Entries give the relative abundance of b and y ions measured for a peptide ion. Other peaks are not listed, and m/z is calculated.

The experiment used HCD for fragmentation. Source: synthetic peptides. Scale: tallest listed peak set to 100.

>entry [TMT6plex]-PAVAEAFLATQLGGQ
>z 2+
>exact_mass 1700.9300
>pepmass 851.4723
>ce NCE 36
#Ion m/z	RelativeIntensity	label
147.076	18	y1
204.098	13	y2
261.119	10	y3
374.203	15	y4
398.260	11	b2
497.328	20	b3
502.262	2	y5
568.366	15	b4
603.310	2	y6
697.408	37	b5
768.445	88	b6
915.514	100	b7
1028.598	34	b8
1099.635	18	b9
1200.683	5	b10
1328.741	2	b11

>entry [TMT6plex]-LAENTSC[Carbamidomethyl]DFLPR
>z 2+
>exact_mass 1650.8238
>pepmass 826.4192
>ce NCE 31
#Ion m/z	RelativeIntensity	label
175.119	10	y1
272.172	21	y2
343.254	42	b1
385.256	4	y3
414.291	19	b2
532.324	100	y4
543.334	19	b3
657.377	8	b4
758.425	11	b5
845.457	8	b6
894.414	10	y7
995.461	10	y8
1005.487	3	b7
1109.504	21	y9
1120.514	73	b8
1238.547	17	y10
1267.583	23	b9
1309.584	40	y11
1380.667	25	b10
1477.719	7	b11

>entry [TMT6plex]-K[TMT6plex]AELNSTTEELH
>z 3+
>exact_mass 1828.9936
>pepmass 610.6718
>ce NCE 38
#Ion m/z	RelativeIntensity	label
156.077	100	y1
269.161	12	y2
294.218	2	b1++
329.736	2	b2++
394.258	18	b3++
398.203	3	y3
450.800	8	b4++
507.821	22	b5++
551.337	21	b6++
601.861	23	b7++
652.385	22	b8++
658.465	2	b2
716.906	32	b9++
781.427	23	b10++
787.508	4	b3
837.969	2	b11++
900.592	2	b4
1014.635	4	b5
1101.667	2	b6
1561.847	1	b10

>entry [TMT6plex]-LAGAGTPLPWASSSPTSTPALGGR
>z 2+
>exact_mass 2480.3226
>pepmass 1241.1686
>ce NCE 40
#Ion m/z	RelativeIntensity	label
175.119	28	y1
232.140	4	y2
289.162	14	y3
343.254	100	b1
402.246	8	y4
414.291	58	b2
471.313	65	b3
542.350	52	b4
570.336	51	y6
599.371	77	b5
671.383	11	y7
700.419	82	b6
758.416	10	y8
797.472	5	b7
859.463	4	y9
910.556	36	b8
956.516	32	y10
1043.548	10	y11
1130.580	11	y12
1193.688	4	b10
1217.612	17	y13
1264.725	4	b11
1288.649	16	y14
1474.729	4	y15
1571.781	27	y16

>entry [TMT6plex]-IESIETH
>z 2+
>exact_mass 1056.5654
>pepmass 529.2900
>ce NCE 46
#Ion m/z	RelativeIntensity	label
156.077	100	y1
257.124	12	y2
343.254	22	b1
472.297	55	b2
559.329	80	b3
672.413	19	b4
801.456	10	b5

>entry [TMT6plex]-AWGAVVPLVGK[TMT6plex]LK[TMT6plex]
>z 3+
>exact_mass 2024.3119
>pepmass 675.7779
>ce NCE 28
#Ion m/z	RelativeIntensity	label
301.207	44	b1
376.276	23	y1
423.812	9	y3++
452.323	24	y4++
487.287	11	b2
489.360	7	y2
501.857	7	y5++
544.308	6	b3
606.926	100	y7++
615.345	13	b4
656.460	17	y8++
705.994	15	y9++
714.414	21	b5
741.513	5	y10++
768.987	14	b11++
770.024	23	y11++
813.482	25	b6
825.529	12	b12++
863.063	25	y12++
903.639	12	y4
1002.708	4	y5
1023.619	2	b8
1212.844	8	y7

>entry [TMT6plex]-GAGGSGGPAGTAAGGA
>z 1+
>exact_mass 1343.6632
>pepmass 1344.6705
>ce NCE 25
#Ion m/z	RelativeIntensity	label
358.229	11	b2
415.250	8	b3
472.272	11	b4
559.304	24	b5
616.325	20	b6
672.331	21	y9
673.347	33	b7
729.353	10	y10
786.374	10	y11
841.437	59	b9
873.406	5	y12
898.458	25	b10
930.428	8	y13
987.449	16	y14
999.506	59	b11
1058.486	11	y15
1070.543	78	b12
1141.580	100	b13
1198.601	38	b14
1255.623	28	b15